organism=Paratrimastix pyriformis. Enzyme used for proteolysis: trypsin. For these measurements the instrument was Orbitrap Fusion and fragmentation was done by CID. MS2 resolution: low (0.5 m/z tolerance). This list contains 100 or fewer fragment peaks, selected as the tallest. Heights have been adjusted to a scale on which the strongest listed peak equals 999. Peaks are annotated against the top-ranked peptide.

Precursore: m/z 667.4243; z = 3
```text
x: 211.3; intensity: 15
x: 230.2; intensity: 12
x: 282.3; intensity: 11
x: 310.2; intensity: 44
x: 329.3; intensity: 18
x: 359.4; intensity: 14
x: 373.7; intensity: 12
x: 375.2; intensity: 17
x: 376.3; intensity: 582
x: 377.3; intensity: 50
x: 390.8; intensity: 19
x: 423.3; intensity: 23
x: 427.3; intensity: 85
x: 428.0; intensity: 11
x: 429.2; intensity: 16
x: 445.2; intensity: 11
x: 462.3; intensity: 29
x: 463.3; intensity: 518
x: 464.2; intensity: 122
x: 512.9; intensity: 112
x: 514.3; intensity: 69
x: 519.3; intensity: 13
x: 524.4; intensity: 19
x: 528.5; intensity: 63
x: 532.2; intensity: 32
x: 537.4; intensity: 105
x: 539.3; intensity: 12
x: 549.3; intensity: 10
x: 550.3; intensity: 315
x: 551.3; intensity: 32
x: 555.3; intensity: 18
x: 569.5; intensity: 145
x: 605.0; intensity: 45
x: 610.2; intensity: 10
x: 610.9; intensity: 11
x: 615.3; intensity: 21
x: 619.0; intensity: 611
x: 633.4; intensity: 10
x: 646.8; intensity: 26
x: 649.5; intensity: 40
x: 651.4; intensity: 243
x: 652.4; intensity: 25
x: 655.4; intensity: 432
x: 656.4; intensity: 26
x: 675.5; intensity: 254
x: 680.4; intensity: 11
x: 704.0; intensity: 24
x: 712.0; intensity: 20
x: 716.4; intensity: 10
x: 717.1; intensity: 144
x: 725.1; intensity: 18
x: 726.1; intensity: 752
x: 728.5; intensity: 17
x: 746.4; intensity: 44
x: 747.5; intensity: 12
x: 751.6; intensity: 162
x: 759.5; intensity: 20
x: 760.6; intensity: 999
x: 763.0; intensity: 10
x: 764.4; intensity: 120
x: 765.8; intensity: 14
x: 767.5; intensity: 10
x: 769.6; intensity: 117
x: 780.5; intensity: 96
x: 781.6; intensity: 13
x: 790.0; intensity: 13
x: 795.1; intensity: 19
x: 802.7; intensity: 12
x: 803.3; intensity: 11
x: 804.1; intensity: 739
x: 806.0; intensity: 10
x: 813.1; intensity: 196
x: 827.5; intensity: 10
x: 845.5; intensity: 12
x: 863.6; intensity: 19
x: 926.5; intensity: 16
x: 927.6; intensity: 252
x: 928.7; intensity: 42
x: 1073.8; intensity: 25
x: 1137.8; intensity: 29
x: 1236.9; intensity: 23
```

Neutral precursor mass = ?
(m/z − 1.00728) × 3 = 1999.251 Da.

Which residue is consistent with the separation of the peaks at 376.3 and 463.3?
The residue mass of serine (S) is 87.0, which matches the gap of 87.0.

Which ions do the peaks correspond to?
376.3: y1+
377.3: y1+ isotope
463.3: y2+
464.2: y2+ isotope
512.9: b8++
532.2: y3-H2O+
537.4: y8++
550.3: y3+
551.3: y3+ isotope
569.5: b9++
619.0: b10++
649.5: b5-H2O+
651.4: y4+
652.4: y4+ isotope
675.5: b11++
717.1: b12-H2O++
726.1: b12++
746.4: y5-H2O+
747.5: y5-H2O+ isotope
760.6: b13-H2O++
764.4: y5+
769.6: b13++
780.5: b6+
781.6: b6+ isotope
804.1: b14-H2O++
813.1: b14++
927.6: b7+
928.7: b7+ isotope
1073.8: y8+
1137.8: b9+
1236.9: b10+

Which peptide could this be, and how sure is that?
(tmt)-VPLAGLFPLVLTSSK(tmt)
Estimated probability: 99%
Also possible: none

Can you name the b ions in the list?
b6, b7, b8, b9, b10, b11, b12, b13 and b14.

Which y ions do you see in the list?
y1, y2, y3, y4, y5 and y8.

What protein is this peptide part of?
Uncharacterized protein (PAPYR_5575, A0ABQ8UHA3), residues 431 to 445.